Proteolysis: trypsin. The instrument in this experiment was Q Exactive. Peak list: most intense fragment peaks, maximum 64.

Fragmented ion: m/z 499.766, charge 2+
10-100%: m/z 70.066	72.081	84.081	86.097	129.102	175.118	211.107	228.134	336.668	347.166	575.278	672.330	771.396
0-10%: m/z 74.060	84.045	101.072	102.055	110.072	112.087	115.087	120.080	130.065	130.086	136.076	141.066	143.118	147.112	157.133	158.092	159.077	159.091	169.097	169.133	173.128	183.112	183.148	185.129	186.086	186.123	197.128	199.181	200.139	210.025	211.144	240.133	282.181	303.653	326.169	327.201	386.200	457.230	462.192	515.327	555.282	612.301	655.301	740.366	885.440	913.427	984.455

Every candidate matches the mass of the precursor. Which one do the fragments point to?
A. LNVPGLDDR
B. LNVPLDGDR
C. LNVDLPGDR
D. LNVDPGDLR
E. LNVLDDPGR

Best fit: B
Matches among the b and y ions: 9 for A, 11 for B, 9 for C, 8 for D and 8 for E.

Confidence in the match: high, 99%
Peak annotations: 70.066 immonium P, 72.081 immonium V, 86.097 immonium L/I, 112.087 immonium R-NH3, 158.092 y1-NH3, 169.133 int(VP-CO), 175.118 y1, 183.148 int(PL-CO), 197.128 int(VP), 200.139 a2, 211.107 b2-NH3, 211.144 int(PL), 228.134 b2, 326.169 int(PLD), 327.201 b3, 336.668 y6^2, 347.166 y3, 386.200 y7^2, 462.192 y4, 575.278 y5, 655.301 y6-NH3, 672.330 y6, 771.396 y7, 885.440 y8